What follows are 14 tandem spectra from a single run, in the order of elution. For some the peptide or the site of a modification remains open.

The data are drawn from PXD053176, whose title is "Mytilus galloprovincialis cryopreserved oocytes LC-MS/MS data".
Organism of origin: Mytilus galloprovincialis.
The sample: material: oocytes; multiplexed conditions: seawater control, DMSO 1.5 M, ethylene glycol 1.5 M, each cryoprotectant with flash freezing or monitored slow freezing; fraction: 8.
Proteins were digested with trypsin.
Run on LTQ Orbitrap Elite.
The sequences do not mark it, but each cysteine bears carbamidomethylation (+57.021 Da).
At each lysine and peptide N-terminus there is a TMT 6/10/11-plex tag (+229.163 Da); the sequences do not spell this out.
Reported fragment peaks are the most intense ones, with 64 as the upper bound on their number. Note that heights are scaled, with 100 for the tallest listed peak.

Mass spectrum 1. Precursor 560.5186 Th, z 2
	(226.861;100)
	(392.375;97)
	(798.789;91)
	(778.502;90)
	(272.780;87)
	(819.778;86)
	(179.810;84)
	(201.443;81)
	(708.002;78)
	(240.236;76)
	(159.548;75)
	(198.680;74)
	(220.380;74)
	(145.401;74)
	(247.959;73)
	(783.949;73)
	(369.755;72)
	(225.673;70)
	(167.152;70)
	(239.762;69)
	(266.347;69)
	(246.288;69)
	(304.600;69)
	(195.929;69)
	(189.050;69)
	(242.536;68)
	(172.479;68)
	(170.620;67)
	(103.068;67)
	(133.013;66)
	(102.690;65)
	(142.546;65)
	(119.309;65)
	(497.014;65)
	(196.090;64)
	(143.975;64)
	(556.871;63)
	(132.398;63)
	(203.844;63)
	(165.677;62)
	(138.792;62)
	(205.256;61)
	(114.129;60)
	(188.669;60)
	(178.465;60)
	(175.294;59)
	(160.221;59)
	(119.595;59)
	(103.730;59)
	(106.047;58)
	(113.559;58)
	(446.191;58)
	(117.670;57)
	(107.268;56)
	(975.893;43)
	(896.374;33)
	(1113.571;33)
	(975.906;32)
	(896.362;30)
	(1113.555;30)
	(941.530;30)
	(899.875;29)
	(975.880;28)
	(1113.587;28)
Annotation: no assignments
Peptide call: not identified
Neutral mass: 1119.023 Da

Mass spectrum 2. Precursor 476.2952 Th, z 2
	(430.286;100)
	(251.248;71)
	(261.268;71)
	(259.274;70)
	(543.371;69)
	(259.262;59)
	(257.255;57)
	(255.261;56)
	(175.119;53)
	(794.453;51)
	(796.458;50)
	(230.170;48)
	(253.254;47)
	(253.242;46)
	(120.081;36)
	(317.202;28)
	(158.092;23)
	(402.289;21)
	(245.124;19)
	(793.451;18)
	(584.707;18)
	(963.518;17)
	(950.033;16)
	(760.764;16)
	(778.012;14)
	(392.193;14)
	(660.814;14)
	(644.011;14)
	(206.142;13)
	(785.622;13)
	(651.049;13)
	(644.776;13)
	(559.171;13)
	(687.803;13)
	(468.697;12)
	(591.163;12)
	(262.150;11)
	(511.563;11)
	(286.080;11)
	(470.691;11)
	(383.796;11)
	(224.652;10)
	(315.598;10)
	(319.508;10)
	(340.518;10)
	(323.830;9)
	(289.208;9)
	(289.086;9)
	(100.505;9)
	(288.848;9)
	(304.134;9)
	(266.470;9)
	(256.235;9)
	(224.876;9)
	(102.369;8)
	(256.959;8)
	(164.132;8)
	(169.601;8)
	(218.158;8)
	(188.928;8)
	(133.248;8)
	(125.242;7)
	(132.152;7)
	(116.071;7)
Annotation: no assignments
Peptide call: not identified
Neutral mass: 950.576 Da

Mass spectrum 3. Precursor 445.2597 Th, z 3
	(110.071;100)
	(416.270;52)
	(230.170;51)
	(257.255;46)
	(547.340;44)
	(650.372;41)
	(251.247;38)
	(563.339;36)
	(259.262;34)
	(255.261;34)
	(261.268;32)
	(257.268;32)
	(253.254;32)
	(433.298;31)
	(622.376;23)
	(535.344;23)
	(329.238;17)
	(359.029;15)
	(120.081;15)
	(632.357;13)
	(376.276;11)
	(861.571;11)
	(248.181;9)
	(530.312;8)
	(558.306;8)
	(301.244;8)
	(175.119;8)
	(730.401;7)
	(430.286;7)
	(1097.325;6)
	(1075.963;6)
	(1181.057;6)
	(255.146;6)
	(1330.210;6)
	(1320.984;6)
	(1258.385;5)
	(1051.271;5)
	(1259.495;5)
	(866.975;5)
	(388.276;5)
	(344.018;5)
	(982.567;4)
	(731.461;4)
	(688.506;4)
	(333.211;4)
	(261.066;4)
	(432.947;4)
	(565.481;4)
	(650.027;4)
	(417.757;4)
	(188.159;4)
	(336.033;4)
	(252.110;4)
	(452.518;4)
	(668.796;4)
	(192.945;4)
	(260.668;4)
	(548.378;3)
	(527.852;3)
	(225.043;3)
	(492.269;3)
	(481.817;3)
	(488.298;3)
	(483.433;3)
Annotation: 376.276 -> y1 | 433.298 -> y2 | 547.340 -> y3 | 329.238 -> b1 | 416.270 -> b2 | 563.339 -> b3 | 650.372 -> b4 | 530.312 -> y3-NH3 | 632.357 -> b4-H2O | 301.244 -> a1 | 388.276 -> a2 | 535.344 -> a3 | 622.376 -> a4 | 252.110 -> internal HN | 110.071 -> imm. H | 120.081 -> imm. F | 230.170 -> tag ion
Peptide call: VSFSHNGK (0.98)
Precursor mass error: +1.3 ppm; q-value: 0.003; Neutral mass: 1332.757 Da

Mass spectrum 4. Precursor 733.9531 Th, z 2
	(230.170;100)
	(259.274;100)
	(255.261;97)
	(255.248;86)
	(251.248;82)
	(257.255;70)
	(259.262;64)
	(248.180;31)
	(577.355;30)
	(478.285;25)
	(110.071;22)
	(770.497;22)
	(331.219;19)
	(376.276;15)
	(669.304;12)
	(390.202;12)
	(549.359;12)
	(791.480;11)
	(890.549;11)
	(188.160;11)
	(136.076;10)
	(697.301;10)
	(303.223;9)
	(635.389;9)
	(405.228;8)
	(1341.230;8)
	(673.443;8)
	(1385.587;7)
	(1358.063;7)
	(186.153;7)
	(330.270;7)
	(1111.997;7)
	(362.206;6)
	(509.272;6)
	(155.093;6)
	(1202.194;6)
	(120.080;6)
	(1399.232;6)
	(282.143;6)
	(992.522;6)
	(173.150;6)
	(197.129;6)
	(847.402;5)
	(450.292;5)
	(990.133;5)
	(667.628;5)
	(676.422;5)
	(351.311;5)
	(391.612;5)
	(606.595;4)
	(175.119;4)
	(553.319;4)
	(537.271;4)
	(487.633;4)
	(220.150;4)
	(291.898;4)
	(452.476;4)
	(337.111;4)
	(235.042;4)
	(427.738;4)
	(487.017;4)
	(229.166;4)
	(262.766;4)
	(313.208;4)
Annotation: 376.276 -> y1 | 635.389 -> y4 | 791.480 -> y6 | 890.549 -> y7 | 331.219 -> b1 | 478.285 -> b2 | 577.355 -> b3 | 676.422 -> b4 | 303.223 -> a1 | 450.292 -> a2 | 549.359 -> a3 | 120.080 -> imm. F | 230.170 -> tag ion
Peptide call: TFVVGVGTTK (0.80)
Neutral mass: 1465.892 Da

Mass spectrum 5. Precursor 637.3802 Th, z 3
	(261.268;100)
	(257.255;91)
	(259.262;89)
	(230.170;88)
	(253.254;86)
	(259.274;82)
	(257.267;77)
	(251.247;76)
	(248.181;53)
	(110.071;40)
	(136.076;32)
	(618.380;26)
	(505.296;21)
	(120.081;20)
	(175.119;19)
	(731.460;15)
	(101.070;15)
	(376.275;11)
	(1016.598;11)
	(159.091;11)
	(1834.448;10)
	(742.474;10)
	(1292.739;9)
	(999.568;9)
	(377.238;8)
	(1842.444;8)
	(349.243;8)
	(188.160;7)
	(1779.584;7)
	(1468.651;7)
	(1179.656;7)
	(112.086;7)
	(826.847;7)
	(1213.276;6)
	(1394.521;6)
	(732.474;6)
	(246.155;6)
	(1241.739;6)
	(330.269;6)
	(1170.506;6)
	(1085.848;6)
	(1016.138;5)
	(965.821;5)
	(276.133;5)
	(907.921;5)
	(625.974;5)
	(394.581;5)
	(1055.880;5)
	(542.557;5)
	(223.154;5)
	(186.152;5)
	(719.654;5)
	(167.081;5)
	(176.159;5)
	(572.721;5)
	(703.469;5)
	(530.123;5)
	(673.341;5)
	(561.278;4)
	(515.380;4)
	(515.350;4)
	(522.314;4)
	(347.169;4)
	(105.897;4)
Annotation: 175.119 -> y1 | 1016.598 -> y6 | 1179.656 -> y7 | 1292.739 -> y8 | 377.238 -> b1 | 505.296 -> b2 | 618.380 -> b3 | 731.460 -> b4 | 515.350 -> y2-NH3 | 742.474 -> y4-NH3 | 999.568 -> y6-NH3 | 349.243 -> a1 | 703.469 -> a4 | 101.070 -> imm. Q | 112.086 -> imm. R-NH3 | 120.081 -> imm. F | 136.076 -> imm. Y | 230.170 -> tag ion
Peptide call: FQILYQEQVKR (0.90)
Precursor mass error: -0.2 ppm; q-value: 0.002; Neutral mass: 1909.119 Da

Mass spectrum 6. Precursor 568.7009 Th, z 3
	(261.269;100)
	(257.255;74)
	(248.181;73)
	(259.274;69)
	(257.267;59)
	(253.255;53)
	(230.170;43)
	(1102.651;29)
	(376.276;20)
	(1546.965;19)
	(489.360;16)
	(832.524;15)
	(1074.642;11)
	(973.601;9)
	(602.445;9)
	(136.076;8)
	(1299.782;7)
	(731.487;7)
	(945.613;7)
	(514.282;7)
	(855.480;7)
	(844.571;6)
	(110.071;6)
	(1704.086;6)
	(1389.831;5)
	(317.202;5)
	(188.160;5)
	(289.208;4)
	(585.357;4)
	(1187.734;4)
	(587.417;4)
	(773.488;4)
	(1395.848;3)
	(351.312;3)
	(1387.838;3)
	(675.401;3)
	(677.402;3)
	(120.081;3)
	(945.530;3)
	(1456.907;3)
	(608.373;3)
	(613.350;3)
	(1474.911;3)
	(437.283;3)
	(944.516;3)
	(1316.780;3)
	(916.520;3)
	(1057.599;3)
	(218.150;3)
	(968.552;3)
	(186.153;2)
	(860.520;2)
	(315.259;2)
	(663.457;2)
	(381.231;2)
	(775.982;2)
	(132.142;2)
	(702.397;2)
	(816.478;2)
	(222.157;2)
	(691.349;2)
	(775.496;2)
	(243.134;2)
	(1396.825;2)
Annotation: 376.276 -> y1 | 489.360 -> y2 | 731.487 -> y4 | 860.520 -> y5 | 844.571 -> b4 | 973.601 -> b5 | 608.373 -> b7^2+ | 315.259 -> a1 | 945.613 -> a5 | 1704.086 -> precursor | 230.170 -> tag ion
Peptide call: LGKSELEIK (0.30); alternatively LGKSEELIK (0.20)
Neutral mass: 1703.081 Da

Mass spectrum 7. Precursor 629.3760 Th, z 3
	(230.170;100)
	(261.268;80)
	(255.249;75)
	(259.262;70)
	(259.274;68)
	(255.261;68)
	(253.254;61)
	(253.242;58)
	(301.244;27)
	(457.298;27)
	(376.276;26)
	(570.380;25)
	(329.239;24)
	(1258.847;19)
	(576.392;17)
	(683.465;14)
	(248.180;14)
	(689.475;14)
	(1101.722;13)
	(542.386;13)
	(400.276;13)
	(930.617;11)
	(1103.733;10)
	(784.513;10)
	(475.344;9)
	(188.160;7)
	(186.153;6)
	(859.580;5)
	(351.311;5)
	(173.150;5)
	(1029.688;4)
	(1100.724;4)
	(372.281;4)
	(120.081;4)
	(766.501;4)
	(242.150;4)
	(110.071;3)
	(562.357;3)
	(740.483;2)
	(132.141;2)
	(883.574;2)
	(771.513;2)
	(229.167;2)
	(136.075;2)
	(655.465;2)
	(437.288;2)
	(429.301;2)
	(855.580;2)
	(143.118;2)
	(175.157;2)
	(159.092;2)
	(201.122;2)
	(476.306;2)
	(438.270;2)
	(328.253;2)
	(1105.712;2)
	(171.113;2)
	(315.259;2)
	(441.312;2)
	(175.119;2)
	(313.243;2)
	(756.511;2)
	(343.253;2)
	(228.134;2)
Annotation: no assignments
Peptide call: no reliable match
Neutral mass: 1885.106 Da
Part of the spectrum fits: VAGILTVK [z=2] - 376.276 -> y1 | 400.276 -> b2 | 457.298 -> b3 | 475.344 -> y2 | 570.380 -> b4 | 576.392 -> y3 | 683.465 -> b5 | 689.475 -> y4 | 784.513 -> b6 | 859.580 -> y6 | 930.617 -> y7

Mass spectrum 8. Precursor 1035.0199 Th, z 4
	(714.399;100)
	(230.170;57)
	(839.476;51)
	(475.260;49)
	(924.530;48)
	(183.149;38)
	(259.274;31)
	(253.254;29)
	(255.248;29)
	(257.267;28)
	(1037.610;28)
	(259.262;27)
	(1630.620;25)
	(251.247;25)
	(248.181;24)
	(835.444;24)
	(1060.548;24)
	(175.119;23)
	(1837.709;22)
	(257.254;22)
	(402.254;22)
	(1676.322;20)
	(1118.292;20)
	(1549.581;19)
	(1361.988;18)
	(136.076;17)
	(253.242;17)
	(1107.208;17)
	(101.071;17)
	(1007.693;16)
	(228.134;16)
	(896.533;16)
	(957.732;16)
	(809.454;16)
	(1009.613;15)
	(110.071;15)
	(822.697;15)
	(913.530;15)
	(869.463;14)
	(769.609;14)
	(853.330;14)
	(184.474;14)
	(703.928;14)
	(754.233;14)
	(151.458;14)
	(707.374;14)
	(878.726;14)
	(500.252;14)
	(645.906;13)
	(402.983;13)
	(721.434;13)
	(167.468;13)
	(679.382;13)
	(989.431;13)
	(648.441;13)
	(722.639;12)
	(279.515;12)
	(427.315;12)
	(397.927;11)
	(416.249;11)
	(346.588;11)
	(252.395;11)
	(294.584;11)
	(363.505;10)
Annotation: no assignments
Peptide call: no confident match
Neutral mass: 4136.050 Da

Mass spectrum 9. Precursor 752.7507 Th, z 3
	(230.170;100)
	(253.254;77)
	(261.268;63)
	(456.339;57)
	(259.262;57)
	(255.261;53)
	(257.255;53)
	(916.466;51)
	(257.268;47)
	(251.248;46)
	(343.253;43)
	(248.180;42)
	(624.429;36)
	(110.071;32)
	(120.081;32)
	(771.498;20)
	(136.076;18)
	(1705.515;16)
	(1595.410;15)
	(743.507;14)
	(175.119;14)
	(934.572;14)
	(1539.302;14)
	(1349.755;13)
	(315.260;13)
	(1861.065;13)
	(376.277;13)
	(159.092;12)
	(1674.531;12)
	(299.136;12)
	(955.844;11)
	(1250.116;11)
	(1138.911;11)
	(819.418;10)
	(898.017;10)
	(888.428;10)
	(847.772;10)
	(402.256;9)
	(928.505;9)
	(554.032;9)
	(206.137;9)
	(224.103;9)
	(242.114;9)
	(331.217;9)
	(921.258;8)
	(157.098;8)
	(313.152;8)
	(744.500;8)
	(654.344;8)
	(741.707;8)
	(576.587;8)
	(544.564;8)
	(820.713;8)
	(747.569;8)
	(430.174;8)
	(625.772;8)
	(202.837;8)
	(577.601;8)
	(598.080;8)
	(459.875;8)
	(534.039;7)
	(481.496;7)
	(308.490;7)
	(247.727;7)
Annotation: 175.119 -> y1 | 819.418 -> y7 | 916.466 -> y8 | 343.253 -> b1 | 456.339 -> b2 | 624.429 -> b4 | 771.498 -> b5 | 315.260 -> a1 | 743.507 -> a5 | 224.103 -> internal PSG-H2O | 242.114 -> internal PSG | 299.136 -> internal PNS | 313.152 -> internal NTP | 430.174 -> internal PNSM | 120.081 -> imm. F | 230.170 -> tag ion
Peptide call: LLPAFNTPSGIPNSMVNVR (0.90)
Precursor mass error: +0.2 ppm; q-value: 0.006; Neutral mass: 2255.230 Da

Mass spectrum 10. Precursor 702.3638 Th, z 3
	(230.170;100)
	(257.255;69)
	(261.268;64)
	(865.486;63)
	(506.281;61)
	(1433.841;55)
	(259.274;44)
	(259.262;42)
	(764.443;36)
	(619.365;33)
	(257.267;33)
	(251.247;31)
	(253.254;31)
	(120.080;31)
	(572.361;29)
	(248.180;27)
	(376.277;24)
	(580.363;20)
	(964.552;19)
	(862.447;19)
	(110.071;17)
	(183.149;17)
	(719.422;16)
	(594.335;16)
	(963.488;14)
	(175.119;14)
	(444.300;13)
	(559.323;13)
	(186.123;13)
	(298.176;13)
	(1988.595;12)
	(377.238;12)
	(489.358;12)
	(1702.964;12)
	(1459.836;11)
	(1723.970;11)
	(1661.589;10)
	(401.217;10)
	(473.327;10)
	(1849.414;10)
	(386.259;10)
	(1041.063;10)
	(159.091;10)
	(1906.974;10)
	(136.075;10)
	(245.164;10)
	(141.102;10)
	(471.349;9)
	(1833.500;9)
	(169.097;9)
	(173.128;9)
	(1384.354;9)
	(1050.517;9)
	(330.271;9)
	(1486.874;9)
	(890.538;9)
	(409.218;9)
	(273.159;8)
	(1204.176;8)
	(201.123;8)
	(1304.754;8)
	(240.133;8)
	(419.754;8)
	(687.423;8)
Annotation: no assignments
Peptide call: none found
Neutral mass: 2104.070 Da

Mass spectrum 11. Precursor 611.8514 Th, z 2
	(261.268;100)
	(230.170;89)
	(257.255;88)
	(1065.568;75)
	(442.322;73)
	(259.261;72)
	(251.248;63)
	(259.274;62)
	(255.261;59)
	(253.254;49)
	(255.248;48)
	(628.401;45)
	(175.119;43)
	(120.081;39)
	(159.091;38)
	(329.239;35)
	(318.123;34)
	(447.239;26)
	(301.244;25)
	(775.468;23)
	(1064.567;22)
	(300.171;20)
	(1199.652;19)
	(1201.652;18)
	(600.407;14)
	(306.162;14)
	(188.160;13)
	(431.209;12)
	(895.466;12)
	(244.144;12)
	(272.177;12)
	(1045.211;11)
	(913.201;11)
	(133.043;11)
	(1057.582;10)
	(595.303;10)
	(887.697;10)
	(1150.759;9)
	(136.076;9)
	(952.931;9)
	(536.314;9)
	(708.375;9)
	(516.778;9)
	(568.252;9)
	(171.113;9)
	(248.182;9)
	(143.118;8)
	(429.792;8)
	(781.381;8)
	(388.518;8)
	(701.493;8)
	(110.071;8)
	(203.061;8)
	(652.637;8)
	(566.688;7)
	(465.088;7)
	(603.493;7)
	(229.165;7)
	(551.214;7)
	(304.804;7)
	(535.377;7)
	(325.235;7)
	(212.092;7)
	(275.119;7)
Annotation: 175.119 -> y1 | 595.303 -> y4 | 781.381 -> y5 | 329.239 -> b1 | 442.322 -> b2 | 628.401 -> b3 | 775.468 -> b4 | 318.123 -> y2-NH3 | 431.209 -> y3-NH3 | 301.244 -> a1 | 600.407 -> a3 | 447.239 -> internal LWF | 120.081 -> imm. F | 133.043 -> imm. C(cam) | 159.091 -> imm. W | 230.170 -> tag ion
Peptide call: VLWFLCR (0.70)
Neutral mass: 1221.688 Da

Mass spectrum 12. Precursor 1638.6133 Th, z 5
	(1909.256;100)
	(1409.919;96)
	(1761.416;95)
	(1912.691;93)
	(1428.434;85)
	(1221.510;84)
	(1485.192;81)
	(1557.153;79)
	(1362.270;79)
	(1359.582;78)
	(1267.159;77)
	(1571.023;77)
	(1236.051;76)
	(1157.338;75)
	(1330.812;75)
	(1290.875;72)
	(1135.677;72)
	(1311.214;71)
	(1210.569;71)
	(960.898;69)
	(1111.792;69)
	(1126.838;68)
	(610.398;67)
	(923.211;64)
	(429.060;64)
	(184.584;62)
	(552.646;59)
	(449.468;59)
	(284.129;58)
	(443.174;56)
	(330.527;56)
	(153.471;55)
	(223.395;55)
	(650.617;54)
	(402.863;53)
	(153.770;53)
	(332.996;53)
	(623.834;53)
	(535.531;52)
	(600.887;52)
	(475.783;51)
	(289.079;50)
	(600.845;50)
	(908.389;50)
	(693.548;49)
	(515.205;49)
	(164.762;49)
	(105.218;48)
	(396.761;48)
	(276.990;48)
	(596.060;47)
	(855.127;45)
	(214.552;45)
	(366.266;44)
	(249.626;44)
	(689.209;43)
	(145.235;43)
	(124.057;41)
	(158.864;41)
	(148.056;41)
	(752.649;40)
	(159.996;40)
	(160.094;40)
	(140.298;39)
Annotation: no assignments
Peptide call: unknown
Neutral mass: 8188.030 Da

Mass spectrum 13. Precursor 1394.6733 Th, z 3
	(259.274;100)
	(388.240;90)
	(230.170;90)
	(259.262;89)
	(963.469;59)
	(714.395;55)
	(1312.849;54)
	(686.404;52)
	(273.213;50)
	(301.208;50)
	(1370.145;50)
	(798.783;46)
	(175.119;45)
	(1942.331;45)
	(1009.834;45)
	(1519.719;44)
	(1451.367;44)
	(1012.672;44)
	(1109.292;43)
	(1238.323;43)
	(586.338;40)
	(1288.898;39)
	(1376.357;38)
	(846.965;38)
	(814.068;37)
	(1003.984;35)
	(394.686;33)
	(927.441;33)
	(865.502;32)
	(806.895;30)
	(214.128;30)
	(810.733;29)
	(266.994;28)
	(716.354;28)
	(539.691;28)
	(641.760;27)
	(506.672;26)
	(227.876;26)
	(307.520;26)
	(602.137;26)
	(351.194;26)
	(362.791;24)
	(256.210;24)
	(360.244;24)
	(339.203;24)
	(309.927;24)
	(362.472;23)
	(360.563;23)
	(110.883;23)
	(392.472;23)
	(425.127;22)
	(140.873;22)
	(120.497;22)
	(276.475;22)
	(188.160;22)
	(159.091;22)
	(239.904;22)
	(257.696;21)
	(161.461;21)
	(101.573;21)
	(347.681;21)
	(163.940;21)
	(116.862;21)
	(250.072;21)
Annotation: no assignments
Peptide call: no peptide assigned
Neutral mass: 4180.998 Da

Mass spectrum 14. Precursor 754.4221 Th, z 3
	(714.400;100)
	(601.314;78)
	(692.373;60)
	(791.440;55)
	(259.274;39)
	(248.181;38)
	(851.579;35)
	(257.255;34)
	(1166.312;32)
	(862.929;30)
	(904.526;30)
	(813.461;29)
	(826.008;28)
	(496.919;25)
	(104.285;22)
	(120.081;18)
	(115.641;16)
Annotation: 692.373 -> y6 | 791.440 -> y7 | 904.526 -> y8 | 601.314 -> b5 | 714.400 -> b6 | 813.461 -> b7
Peptide call: DAGAGLVAAAMISIVPGYISR (0.90)
Precursor mass error: -0.3 ppm; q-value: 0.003; Neutral mass: 2260.244 Da